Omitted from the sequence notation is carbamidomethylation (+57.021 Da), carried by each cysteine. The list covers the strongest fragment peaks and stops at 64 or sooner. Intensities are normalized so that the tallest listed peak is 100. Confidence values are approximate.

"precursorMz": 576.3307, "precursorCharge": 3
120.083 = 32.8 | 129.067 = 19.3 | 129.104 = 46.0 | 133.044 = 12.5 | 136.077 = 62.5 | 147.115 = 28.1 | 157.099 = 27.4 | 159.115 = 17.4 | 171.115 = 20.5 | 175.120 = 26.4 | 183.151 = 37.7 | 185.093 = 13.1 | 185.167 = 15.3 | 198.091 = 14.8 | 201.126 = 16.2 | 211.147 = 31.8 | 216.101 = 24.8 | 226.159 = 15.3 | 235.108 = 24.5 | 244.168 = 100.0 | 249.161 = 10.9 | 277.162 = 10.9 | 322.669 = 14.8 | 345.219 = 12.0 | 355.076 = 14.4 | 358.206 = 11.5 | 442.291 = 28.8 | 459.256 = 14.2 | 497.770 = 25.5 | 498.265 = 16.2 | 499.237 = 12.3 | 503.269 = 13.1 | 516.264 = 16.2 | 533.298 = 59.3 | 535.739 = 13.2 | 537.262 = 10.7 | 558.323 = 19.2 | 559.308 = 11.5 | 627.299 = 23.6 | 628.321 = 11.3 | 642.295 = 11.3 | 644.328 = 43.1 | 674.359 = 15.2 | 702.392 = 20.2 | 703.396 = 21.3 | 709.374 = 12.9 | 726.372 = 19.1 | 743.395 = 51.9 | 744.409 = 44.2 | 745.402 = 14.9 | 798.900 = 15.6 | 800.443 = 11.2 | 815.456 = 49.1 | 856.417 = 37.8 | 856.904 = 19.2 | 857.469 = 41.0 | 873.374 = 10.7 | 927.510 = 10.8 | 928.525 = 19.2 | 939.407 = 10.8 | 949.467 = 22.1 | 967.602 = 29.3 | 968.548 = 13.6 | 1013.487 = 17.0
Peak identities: none made
Best match: unknown

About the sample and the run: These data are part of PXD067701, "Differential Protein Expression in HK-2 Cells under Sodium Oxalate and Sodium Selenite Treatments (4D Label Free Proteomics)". Organism of origin: Homo sapiens. Human proximal tubular HK-2 cells were exposed to sodium oxalate (with sodium selenite also studied) to investigate oxalate-induced injury and ferroptosis by label-free proteomics. These runs hold untreated HK-2 cells and sodium oxalate-treated cells, three replicates each. The sample: strain: HK-2; material: cells. Digestion was done with trypsin. MS2 spectra: HCD, acquired on Q Exactive.